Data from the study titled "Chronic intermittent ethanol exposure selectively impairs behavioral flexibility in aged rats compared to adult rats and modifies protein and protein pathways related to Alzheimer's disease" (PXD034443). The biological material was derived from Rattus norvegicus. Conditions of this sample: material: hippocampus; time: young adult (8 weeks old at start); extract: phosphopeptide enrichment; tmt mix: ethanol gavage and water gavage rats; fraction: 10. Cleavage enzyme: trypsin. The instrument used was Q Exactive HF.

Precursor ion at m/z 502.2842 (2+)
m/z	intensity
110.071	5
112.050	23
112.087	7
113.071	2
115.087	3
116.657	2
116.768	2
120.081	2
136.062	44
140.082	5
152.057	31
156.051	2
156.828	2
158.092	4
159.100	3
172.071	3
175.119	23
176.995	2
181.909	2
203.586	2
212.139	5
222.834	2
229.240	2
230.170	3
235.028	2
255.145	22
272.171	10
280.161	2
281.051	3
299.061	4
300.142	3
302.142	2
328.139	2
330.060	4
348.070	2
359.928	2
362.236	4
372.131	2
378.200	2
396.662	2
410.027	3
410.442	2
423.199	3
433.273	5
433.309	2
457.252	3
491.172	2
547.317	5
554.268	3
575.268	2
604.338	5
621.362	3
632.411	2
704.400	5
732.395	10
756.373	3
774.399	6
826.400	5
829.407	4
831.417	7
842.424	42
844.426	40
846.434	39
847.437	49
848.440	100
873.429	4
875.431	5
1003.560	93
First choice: [TMTpro]-GANGQPR - 90%
PTMs: a TMTpro tag on the N-terminus
Chemical formula: C35[13C]7H71N13[15N]2O13
Calculated monoisotopic mass: 1002.5531 Da
Precursor neutral mass: 1002.554 Da
Fragment annotation: 112.09 immonium R-NH3 | 158.09 y1-NH3 | 175.12 y1 | 255.15 y2-NH3 | 272.17 y2 | 362.24 b1 | 433.27 b2 | 457.25 y4 | 547.32 b3 | 554.27 y5-NH3 | 604.34 b4 | 704.40 a5 | 732.40 b5 | 1003.56 parent